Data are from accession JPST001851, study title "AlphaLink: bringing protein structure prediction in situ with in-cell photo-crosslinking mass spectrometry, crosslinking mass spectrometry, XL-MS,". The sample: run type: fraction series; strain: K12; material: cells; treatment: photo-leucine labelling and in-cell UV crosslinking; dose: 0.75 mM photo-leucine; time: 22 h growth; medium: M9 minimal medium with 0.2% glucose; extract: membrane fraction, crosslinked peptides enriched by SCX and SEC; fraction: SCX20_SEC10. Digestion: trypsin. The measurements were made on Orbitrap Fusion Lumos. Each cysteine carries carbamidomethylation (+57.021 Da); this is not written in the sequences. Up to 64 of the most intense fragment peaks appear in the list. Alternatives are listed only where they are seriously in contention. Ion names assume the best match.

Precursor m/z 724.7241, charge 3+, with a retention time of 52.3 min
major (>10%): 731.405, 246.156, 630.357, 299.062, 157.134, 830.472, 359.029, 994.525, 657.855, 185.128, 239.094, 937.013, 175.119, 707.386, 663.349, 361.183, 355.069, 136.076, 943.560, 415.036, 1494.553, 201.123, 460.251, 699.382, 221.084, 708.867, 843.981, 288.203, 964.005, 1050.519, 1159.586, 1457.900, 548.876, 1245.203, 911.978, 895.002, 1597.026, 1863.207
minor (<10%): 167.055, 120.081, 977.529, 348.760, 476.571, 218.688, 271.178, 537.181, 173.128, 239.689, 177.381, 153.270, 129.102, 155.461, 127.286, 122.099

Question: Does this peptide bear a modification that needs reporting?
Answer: No modifications to list.

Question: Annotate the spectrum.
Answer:
  731.405 y7
  246.156 y2
  630.357 y6
  157.134 a2
  830.472 y8
  994.525 y19^2
  185.128 b2
  937.013 y18^2
  175.119 y1
  663.349 y19^3
  361.183 y3
  943.560 y9
  201.123 internal-SL
  460.251 y4
  843.981 y16^2
  964.005 b19^2
  173.128 internal-SL-CO

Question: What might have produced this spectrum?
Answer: ALDGELRDKGSSLVTGIVDAR (99%)